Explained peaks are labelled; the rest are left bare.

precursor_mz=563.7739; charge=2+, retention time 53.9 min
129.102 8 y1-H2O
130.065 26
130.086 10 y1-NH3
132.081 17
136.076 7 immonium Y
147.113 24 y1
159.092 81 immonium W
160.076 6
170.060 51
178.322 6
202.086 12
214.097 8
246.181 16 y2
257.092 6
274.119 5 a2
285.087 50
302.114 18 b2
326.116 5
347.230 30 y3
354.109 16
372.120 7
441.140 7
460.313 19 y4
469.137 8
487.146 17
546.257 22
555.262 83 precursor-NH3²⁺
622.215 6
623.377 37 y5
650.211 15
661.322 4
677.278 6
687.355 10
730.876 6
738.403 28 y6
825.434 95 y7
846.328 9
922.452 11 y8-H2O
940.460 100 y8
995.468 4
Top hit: WDSDYLTVK, 99%
Elemental formula: C52H75N11O17; Share of listed intensity explained: 64%; Backbone bonds with an ion: 8 of 8; Neutral mass: 1125.533 Da

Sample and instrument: Organisms in this study: Yarrowia lipolytica and Rhodotorula toruloides. The sample: strain: IFO0880; material: cells; method: label-free data-dependent acquisition, Orbitrap Fusion Lumos. The sample was digested using trypsin. Ions fragmented via HCD.